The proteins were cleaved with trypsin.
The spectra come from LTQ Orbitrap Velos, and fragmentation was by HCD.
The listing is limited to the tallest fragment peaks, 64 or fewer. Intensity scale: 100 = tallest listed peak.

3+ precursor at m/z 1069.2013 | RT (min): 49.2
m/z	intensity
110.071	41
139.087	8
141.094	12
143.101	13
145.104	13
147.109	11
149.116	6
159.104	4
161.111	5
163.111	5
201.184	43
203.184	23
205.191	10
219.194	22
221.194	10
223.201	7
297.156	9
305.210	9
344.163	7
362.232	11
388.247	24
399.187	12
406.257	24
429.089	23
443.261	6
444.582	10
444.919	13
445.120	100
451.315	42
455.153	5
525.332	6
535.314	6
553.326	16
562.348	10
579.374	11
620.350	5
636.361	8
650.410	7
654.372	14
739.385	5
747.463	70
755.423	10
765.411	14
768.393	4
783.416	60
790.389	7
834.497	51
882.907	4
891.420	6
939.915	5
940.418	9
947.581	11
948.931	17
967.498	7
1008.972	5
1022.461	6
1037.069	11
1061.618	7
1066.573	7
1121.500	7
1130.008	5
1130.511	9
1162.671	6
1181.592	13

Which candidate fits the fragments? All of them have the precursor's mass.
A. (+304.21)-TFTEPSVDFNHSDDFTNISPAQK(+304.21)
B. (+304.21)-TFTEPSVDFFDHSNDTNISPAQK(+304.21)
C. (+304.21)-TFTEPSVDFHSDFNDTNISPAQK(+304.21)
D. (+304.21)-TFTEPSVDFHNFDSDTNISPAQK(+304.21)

A fits best.

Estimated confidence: confident, 99%
Matched peaks: y1 (451.315); y2 (579.374); y3 (650.410); y4 (747.463); y5 (834.497); y6 (947.581); y7 (1061.618); y8 (1162.671); b1 (406.257); b2 (553.326); b3 (654.372); b4 (783.416); b6 (967.498); b7 (1066.573); b8 (1181.592); b11^2 (790.389); b13^2 (891.420); b14^2 (948.931); b15^2 (1022.461); b17^2 (1130.008); y2-NH3 (562.348); b2-H2O (535.314); b3-H2O (636.361); b4-H2O (765.411); b13-NH3^2 (882.907); b14-H2O^2 (939.915); b14-NH3^2 (940.418); b17-NH3^2 (1121.500); a2 (525.332); a4 (755.423); int PAQ (297.156); int PSVD (399.187); int HSDD (455.153); immonium H (110.071); cleaved tag (305.210); b17^2 iso1 (1130.511)